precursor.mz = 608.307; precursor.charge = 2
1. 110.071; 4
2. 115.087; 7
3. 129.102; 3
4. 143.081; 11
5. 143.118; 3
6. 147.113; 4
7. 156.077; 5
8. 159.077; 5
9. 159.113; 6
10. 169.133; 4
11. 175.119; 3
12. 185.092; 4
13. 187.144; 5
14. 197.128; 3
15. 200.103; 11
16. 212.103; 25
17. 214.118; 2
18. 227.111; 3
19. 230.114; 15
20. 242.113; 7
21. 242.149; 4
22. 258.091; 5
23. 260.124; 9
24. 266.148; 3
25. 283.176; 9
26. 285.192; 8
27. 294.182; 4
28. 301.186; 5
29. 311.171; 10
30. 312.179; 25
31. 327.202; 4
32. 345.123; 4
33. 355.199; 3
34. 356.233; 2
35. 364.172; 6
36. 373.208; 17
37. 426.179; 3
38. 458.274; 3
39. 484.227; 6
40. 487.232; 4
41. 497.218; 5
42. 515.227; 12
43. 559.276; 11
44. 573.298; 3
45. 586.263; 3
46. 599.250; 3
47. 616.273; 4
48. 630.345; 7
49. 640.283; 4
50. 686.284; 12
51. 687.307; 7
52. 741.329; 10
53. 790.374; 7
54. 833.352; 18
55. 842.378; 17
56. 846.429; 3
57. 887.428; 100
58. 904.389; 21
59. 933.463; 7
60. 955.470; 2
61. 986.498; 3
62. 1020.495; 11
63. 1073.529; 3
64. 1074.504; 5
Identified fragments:
* 147.113 = y1+ +K
* 373.208 = y3+ +PE
* 630.345 = y6+ +SVA
* 790.374 = y7+ +C(+57.02)
* 887.428 = y8+ +P
* 986.498 = y9+ +V
* 1073.529 = y10+ +S
* 143.081 = b2+ +AA
* 230.114 = b3+ +S
* 586.263 = b6+ +VPC(+57.02)
* 129.102 = y1-H2O+
* 355.199 = y3-H2O+
* 212.103 = b3-H2O+
* 311.171 = b4-H2O+
* 115.087 = a2+
* 345.123 = PC(+57.02)S internal
* 515.227 = PC(+57.02)SVA internal
Suggested sequence: AASVPC(+57.02)SVAPEK
Reliability: 0.99
Mods: carbamidomethylation on C6
Formula: C51H86N14O18S
Intensity explained: 43%
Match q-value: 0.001
Residues whose order the peaks leave open: S7-A9, P10-E11

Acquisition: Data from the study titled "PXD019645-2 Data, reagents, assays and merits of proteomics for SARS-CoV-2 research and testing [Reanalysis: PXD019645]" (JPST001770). The protease here was trypsin. Spectra from Orbitrap Fusion Lumos.